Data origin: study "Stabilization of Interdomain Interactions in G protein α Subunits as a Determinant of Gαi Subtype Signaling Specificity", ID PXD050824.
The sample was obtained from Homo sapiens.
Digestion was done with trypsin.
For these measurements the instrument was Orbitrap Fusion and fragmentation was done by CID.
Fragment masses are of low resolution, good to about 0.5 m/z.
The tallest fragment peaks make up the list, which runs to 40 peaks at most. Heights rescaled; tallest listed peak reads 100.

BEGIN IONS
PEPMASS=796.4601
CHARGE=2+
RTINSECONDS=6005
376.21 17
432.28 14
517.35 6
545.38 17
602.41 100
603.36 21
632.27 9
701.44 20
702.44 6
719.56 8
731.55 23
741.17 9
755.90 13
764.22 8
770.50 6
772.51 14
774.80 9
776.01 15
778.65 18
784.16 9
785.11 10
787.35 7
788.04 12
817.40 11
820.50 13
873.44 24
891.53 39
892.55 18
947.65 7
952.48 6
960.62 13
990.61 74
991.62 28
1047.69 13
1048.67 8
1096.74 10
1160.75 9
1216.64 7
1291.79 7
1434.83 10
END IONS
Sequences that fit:
1. (+229.16)-AMLSSTAVPEK(+229.16) | 0.99
Molecular formula: C64[13C]8H124N14[15N]2O21S
Calculated monoisotopic mass: 1590.9057 Da
Mass error: -0.0 ppm
Explained intensity: 73%
Bond coverage: 9 of 10
Protein match: Disks large homolog 5 (DLG5, Q8TDM6)
Protein's organism: Homo sapiens
Residues whose order the peaks leave open: P9-E10
Labelled peaks: y1 at 376.21, b2 at 432.28, a3 at 517.35, b3 at 545.38, y3 at 602.41, y3 isotope at 603.36, b4 at 632.27, y4 at 701.44, b5 at 719.56, y5 at 772.51, precursor-18(2+) at 787.35, b6 at 820.50, y6 or b7-18 at 873.44, b7 at 891.53, b7 isotope at 892.55, y7 at 960.62, b8 at 990.61, b8 isotope at 991.62, y8 at 1047.69, y8 isotope at 1048.67, y9 at 1160.75, b10 at 1216.64, y10 at 1291.79